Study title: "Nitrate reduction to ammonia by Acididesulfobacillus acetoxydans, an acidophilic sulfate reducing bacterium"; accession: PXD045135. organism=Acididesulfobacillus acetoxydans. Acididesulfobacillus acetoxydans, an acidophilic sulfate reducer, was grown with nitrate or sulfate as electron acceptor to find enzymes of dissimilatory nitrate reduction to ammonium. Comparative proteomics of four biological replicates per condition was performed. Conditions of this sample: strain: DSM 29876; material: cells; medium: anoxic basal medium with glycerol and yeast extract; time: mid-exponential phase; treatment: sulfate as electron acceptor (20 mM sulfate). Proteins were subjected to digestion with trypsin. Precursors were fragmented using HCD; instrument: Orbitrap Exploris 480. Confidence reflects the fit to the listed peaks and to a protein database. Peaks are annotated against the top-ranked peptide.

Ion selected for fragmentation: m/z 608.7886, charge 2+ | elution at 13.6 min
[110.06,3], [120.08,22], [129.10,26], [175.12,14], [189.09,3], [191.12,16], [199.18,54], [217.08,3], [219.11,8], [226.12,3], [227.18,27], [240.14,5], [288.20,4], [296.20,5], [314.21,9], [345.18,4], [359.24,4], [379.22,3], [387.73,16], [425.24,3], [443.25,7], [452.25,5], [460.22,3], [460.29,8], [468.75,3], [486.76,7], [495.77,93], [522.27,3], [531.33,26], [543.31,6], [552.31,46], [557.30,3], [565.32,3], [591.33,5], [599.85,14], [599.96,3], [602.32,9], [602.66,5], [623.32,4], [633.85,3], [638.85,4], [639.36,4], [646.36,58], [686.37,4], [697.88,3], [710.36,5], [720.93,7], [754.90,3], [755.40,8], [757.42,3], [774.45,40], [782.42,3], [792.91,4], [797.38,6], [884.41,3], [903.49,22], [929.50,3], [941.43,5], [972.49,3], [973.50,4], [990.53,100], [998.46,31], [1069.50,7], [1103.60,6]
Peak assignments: y1 at 175.12, y4 at 522.27, y5 at 623.32, y6 at 710.36, y7 at 797.38, y8 at 884.41, y9 at 941.43, y10 at 998.46, y11 at 1069.50, b2 at 219.11, a2 at 191.12, immonium F at 120.08
Candidates, best first:
1. FAGGSSSTEFAR [99%]
PTMs: none
Intensity explained: 15%
Bond coverage: 9 of 11
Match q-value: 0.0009
Protein's organism: Acididesulfobacillus acetoxydans
Order not fixed by the main ion series: E9-A11